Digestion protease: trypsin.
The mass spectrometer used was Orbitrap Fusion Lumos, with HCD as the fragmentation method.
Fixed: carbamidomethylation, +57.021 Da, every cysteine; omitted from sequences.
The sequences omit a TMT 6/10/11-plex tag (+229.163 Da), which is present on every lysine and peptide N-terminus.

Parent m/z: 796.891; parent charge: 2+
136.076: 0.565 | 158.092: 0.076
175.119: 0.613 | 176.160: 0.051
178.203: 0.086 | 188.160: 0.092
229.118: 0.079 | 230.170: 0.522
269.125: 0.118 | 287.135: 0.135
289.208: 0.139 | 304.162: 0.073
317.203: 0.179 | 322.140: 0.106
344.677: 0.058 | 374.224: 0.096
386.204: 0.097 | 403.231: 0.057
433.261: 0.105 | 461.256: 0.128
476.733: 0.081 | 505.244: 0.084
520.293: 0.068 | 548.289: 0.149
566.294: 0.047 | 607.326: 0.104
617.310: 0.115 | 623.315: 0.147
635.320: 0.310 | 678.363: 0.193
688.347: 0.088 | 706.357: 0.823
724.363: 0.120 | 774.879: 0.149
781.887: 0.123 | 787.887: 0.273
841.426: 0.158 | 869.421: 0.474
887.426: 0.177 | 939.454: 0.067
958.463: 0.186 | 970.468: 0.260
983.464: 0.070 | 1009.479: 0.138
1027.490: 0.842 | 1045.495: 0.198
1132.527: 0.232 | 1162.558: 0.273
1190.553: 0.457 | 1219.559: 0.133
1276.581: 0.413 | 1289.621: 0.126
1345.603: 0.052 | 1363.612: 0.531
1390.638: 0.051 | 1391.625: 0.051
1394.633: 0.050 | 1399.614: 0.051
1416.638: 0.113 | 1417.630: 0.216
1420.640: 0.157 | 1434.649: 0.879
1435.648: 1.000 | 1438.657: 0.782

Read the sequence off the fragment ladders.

A precursor at m/z 796.891 with charge 2+ means a neutral mass of 1591.767 Da.

We read the y series from the C-terminus, starting from water plus a proton (19.018):
y1 175.119: +156.101 = R
y2 304.162: +129.043 = E
y3 403.231: +99.069 = V
y4 566.294: +163.063 = Y
y5 623.315: +57.021 = G
y6 724.363: +101.048 = T
y7 887.426: +163.063 = Y
y8 958.463: +71.037 = A
y9 1045.495: +87.032 = S
y10 1132.527: +87.032 = S
y11 1219.559: +87.032 = S
y12 1276.581: +57.022 = G
Last y ion to MH+: 316.19 = S with the terminal +229.16

The b series is read from the N-terminus and starts from a proton (1.007):
b1 317.203: +316.196 = S with the terminal +229.16
b2 374.224: +57.021 = G
b3 461.256: +87.032 = S
b4 548.289: +87.033 = S
b5 635.320: +87.031 = S
b6 706.357: +71.037 = A
b7 869.421: +163.064 = Y
b8 970.468: +101.047 = T
b9 1027.490: +57.022 = G
b10 1190.553: +163.063 = Y
b11 1289.621: +99.068 = V
Final b -> MH+ less water: 285.14 = a mass that would fit E + R, or V + W

SGSSSAYTGYVER matches; calculated mass 1591.768 Da.

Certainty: confident
Fragment matches:
mz,ion
136.076,imm. Y
158.092,y1-NH3
175.119,y1
229.118,VE internal
230.170,intact tag
287.135,y2-NH3
289.208,a1
304.162,y2
317.203,b1
322.140,SAY internal
374.224,b2
386.204,y3-NH3
403.231,y3
433.261,a3
461.256,b3
520.293,a4
548.289,b4
566.294,y4
607.326,a5
617.310,b5-H2O
623.315,y5
635.320,b5
678.363,a6
688.347,b6-H2O
706.357,b6
724.363,y6
787.887,precursor-H2O(2+)
841.426,a7
869.421,b7
887.426,y7
958.463,y8
970.468,b8
1009.479,b9-H2O
1027.490,b9
1045.495,y9
1132.527,y10
1162.558,a10
1190.553,b10
1219.559,y11
1276.581,y12
1289.621,b11